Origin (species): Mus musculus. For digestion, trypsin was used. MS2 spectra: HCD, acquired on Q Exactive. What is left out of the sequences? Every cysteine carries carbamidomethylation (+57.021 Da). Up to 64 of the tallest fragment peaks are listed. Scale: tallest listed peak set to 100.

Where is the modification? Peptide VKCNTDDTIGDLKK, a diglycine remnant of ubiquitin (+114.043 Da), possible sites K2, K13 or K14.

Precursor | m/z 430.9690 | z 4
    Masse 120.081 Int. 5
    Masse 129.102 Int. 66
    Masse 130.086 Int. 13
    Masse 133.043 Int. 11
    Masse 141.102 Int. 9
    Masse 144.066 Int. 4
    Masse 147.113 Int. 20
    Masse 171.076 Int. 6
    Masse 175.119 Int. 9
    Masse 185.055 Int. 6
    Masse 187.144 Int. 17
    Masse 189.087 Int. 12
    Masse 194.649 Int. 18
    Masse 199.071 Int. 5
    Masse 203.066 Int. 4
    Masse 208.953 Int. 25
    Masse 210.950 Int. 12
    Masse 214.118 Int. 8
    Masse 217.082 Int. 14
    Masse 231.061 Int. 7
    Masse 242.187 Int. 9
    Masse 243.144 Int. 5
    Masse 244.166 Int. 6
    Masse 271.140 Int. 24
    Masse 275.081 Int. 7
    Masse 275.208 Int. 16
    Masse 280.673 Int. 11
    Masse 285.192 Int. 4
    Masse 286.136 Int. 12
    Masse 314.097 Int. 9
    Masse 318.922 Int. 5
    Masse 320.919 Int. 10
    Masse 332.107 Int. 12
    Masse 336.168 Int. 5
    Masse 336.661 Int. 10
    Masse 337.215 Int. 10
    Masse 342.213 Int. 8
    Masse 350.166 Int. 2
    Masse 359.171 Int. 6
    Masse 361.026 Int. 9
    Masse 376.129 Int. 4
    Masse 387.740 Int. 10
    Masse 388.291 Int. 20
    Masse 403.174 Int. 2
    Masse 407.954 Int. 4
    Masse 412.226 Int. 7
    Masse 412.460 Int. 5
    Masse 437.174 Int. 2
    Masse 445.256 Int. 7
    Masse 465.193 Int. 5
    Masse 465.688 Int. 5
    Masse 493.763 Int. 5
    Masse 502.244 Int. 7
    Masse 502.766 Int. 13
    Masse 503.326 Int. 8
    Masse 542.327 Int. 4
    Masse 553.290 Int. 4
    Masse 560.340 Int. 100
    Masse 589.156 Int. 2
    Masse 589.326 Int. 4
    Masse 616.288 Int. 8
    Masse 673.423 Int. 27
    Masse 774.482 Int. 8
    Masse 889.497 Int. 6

K2 fits y3 at 388.291, y5 at 560.340 and y6 at 673.423; the alternative, K13, fails to. K2 accounts for y3 at 388.291, y5 at 560.340 and y6 at 673.423, which K14 cannot do. Site = K2; peptide = VK(+114.04)CNTDDTIGDLKK.

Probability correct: 99%
Fragment matches:
- y1, 147.113
- y2, 275.208
- y3, 388.291
- y3 2+, 194.649
- y5, 560.340
- y5 2+, 280.673
- y6, 673.423
- y6 2+, 337.215
- y7 2+, 387.740
- y8, 889.497
- y8 2+, 445.256
- y9 2+, 502.766
- y10 2+, 553.290
- b2, 342.213
- b3, 502.244
- b4, 616.288
- b5 2+, 359.171
- y1-H2O, 129.102
- y1-NH3, 130.086
- y5-H2O, 542.327
- y9-H2O 2+, 493.763
- b5-H2O 2+, 350.166
- b7-H2O 2+, 465.193
- b7-NH3 2+, 465.688
- int(TD-CO), 189.087
- int(TD-H2O), 199.071
- int(DD-CO), 203.066
- int(TD), 217.082
- int(DD), 231.061
- int(LK), 242.187
- int(CN), 275.081
- int(TDD-H2O), 314.097
- int(TDD), 332.107
- int(CNT), 376.129
- int(K(+114.04)C), 403.174
- imm(C(cam)), 133.043